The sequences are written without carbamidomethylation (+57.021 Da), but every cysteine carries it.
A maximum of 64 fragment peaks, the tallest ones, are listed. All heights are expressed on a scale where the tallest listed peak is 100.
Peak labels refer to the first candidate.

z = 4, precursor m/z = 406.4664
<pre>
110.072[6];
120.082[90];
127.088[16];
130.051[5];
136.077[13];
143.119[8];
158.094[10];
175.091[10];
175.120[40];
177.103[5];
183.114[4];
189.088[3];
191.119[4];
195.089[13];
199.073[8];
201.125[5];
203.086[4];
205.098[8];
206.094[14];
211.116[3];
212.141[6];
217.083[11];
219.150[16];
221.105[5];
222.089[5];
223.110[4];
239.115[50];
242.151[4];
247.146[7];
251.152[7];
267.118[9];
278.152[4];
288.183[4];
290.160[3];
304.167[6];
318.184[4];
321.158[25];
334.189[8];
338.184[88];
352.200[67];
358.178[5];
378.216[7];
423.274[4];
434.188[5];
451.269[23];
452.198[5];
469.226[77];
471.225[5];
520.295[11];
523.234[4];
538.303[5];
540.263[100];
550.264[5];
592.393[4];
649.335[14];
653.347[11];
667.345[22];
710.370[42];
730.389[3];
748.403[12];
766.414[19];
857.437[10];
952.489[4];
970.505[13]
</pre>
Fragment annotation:
ion	m/z
y1	175.12
y2	338.18
y3	469.23
y4	540.26
y5	653.35
y6	710.37
y7	857.44
b2	239.12
b3	352.20
b4	451.27
b5	538.30
b6	667.35
b7	766.41
b9	970.51
y1-NH3	158.09
y2-NH3	321.16
y3-NH3	452.20
y4-NH3	523.23
b2-H2O	221.11
b3-H2O	334.19
b5-H2O	520.30
b6-H2O	649.34
b7-H2O	748.40
b9-H2O	952.49
a4	423.27
AM-CO internal	175.09
FG-CO internal	177.10
SE-CO internal	189.09
SE-H2O internal	199.07
AM internal	203.09
FG internal	205.10
SE internal	217.08
VF-CO internal	219.15
GIA internal	242.15
VF internal	247.15
HL internal	251.15
VFG internal	304.17
FGI internal	318.18
imm(H)	110.07
imm(F)	120.08
imm(Y)	136.08
Peptide: THLVSEVFGIAMYR
P(correct): 99%
Mods: none | Monoisotopic mass: 1621.8286 Da | Intensity explained: 86% | Bond coverage: 12 of 13 | Source protein: Polyunsaturated fatty acid 5-lipoxygenase (ALOX5, P09917) | Position in protein: 372-385 | Taxon: Homo sapiens | Stretches of unproven order: T1-H2

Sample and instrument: The biological material was derived from Homo sapiens. The digestion used trypsin. Fragmentation used: HCD.